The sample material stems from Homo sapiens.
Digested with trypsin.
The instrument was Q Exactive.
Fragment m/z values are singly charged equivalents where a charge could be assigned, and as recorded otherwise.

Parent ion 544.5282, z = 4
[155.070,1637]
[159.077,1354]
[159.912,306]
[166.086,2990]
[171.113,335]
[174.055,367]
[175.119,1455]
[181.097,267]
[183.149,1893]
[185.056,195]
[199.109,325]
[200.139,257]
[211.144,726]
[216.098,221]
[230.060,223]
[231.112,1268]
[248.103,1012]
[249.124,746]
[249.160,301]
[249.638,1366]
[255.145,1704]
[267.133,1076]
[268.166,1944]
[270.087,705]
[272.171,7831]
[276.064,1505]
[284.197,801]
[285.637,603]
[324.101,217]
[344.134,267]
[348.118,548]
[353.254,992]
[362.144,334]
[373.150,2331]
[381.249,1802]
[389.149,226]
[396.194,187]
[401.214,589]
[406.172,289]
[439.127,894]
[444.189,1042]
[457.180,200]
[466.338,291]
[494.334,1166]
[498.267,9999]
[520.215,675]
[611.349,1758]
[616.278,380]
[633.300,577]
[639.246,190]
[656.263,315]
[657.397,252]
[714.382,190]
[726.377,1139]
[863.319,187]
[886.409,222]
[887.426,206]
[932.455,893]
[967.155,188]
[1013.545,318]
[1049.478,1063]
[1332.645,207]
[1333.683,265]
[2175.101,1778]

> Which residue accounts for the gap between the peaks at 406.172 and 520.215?
A difference of 114.043 is observed; it matches asparagine (N), residue mass 114.043.

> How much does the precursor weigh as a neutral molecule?
2174.084 Da = 4 × (m/z − 1.00728).

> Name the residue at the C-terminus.
Arginine, R.

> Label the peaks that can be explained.
ion	m/z
y1	175.119
y2	272.171
y3	401.214
y4	498.267
y4++	249.638
y5	611.349
y6	726.377
y7	886.409
y8	1049.478
b2	159.077
b3	216.098
b4	406.172
b5	520.215
b6	633.300
b10	1013.545
y2-NH3	255.145
b6-NH3	616.278
precursor	2175.101
int(IG)	171.113
int(IP-CO)	183.149
int(IP)	211.144
int(GW(+3.99))	248.103
int(PIG)	268.166
int(C(+57.02)D)	276.064
int(IGL)	284.197
int(YC(+57.02))	324.101
int(GW(+3.99)N)	362.144
int(IPIG)	381.249
int(C(+57.02)DL)	389.149
int(YC(+57.02)D)	439.127
int(PIGLL)	494.334
int(PIGLLY)	657.397

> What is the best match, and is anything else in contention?
SAGW(+3.99)NIPIGLLYC(+57.02)DLPEPR, strong, 90%

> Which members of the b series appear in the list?
b2, b3, b4, b5, b6 and b10.

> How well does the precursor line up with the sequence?
Calc. m/z 544.5280, error +0.3 ppm.